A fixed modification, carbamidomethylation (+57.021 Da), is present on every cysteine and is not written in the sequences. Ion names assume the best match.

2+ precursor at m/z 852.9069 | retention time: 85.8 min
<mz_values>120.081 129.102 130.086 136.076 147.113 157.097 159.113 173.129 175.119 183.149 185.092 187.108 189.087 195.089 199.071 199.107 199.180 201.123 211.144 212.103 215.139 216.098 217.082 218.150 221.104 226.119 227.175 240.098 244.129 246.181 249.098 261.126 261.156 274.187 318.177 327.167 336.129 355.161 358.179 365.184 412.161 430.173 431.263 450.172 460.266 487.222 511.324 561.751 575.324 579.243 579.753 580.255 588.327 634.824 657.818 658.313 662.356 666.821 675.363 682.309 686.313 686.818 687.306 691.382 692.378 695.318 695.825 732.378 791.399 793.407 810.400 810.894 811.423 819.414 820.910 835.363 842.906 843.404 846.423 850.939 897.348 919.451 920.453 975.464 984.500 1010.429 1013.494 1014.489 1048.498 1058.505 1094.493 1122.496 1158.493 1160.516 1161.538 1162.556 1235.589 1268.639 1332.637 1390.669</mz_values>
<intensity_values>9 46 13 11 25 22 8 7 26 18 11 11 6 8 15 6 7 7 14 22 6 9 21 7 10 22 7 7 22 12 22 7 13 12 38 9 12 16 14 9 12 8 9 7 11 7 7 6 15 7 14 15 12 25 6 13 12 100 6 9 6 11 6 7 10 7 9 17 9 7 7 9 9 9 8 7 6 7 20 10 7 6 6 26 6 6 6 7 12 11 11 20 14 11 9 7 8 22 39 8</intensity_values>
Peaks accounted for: 666.821: y12^2+; 129.102: a2; 1332.637: y12; 175.119: y1; 975.464: y9; 634.824: y12-CH4SO^2+; 244.129: b3; 157.097: b2; 226.119: b3-H2O; 1268.639: y12-CH4SO; 1122.496: y10; 846.423: y8; 732.378: y7; 355.161: b4-H2O; 358.179: int. PLM[Oxidation]; 658.313: y12-NH3^2+; 274.187: y2; 588.327: y5; 1058.505: y10-CH4SO; 460.266: y3; 216.098: int. SGA; 1235.589: y11; 820.910: prec-CH4SO^2+; 487.222: int. EPLM[Oxidation]; 675.363: y6; 657.818: y12-H2O^2+; 561.751: y10^2+
Interpretation: GVSEPLM[Oxidation]ENGSGAWVR (prob. 99%)
Calculated monoisotopic mass: 1703.7937 Da | Intensity explained: 42% | Species: Homo sapiens | Neutral mass: 1703.799 Da

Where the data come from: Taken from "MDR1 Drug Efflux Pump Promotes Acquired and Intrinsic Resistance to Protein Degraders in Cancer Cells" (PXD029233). The sample analysed here came from Homo sapiens. Conditions of this sample: strain: SUM159; material: cancer cells; resistance: MZ1-resistant; extract: total proteome. Peptides were generated by digestion with trypsin. Fragmented by HCD.